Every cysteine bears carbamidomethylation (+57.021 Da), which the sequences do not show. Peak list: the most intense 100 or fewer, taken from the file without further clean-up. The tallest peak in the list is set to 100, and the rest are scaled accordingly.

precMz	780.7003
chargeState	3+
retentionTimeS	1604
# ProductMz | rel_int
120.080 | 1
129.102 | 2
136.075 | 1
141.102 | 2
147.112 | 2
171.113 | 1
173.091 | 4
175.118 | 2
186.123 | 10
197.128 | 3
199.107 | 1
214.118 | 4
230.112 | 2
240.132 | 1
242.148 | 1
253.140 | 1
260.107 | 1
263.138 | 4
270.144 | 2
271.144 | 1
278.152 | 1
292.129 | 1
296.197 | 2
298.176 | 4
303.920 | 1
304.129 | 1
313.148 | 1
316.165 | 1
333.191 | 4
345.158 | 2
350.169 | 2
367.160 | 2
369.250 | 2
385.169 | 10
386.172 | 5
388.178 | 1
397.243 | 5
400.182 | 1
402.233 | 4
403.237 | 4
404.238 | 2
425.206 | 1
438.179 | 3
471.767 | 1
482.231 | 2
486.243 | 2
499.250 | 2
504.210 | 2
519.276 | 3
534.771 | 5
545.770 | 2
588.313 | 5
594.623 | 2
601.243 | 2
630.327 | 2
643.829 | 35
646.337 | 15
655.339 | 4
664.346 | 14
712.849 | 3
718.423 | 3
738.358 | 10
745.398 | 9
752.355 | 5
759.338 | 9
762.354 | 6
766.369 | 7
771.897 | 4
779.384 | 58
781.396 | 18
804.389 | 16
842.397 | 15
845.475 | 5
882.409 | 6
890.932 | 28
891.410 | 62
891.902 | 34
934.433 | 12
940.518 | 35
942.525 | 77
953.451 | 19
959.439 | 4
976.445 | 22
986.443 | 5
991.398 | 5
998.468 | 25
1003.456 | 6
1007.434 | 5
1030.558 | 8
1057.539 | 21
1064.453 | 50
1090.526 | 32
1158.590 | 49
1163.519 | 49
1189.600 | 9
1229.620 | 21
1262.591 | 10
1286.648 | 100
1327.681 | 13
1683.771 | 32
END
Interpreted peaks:
- 147.112: y_1 +K
- 278.152: y_2 +M
- 438.179: y_3 +C
- 601.243: y_4 +Y
- 842.397: y_13(2+)
- 890.932: y_14(2+) +P
- 934.433: y_15(2+) +S
- 998.468: y_17(2+) +GA
- 214.118: b_2 +NV
- 345.158: b_3 +M
- 129.102: y_1-H2O
- 882.409: y_14-NH3(2+)
- 186.123: a_2
- 136.075: imm(Y)
Match: NVMGASPPLVNRPDYQYCMK
Match confidence: good
PTMs: only the fixed ones; Monoisotopic mass: 2339.0861 Da; Precursor error: -3.0 ppm; Precursor neutral mass: 2339.079 Da; Order not shown by the fragments: N1-V2, G4-A5, P8-Q16

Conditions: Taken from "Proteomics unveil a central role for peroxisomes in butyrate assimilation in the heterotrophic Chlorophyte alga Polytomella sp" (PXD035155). The analysed material came from Polytomella sp. SAG 198.80. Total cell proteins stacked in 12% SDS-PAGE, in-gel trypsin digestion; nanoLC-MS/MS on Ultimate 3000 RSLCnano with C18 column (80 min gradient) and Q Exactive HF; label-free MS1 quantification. Sample details: strain: SAG 198.80; material: cells; medium: HBP medium with butyrate (1 gC/L); time: exponential growth phase. Proteins were cut into peptides with trypsin. The instrument used was Q Exactive HF.